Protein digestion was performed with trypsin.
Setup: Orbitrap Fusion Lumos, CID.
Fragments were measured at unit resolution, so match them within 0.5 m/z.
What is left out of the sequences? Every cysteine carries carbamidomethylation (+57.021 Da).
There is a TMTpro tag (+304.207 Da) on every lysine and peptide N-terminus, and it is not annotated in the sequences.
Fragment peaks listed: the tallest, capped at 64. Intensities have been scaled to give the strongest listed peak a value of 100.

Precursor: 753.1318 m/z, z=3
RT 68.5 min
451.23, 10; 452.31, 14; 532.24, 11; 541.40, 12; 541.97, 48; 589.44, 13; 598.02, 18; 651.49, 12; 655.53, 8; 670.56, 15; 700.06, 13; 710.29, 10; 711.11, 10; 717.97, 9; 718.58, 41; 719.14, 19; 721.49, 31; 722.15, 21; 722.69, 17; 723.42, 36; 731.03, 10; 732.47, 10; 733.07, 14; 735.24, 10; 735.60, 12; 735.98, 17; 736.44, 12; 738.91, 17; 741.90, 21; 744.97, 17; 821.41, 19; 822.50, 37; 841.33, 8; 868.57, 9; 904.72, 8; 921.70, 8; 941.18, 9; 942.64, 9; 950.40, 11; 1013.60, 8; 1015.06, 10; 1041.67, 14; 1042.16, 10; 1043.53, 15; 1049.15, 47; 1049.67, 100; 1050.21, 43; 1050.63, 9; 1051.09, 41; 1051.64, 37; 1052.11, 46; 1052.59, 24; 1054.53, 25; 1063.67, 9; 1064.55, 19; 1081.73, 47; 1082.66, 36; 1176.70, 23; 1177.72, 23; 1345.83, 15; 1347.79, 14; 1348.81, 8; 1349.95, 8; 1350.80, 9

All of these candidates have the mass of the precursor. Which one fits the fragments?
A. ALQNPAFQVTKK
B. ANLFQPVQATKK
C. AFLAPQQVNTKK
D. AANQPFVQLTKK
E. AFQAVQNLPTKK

Answer: E
Matched fragment ions of the b and y series: 5 for A, 2 for B, 2 for C, 3 for D and 11 for E.

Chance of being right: 99%
Annotated peaks: y1 +K 451.23; y4 +PTK 1081.73; y4++ 541.40; y5++ +L 598.02; y7++ +QN 719.14; b3 +AFQ 651.49; b5 +AV 821.41; b7 +QN 1063.67; b7++ 532.24; b8 +L 1176.70; y4 13C 1082.66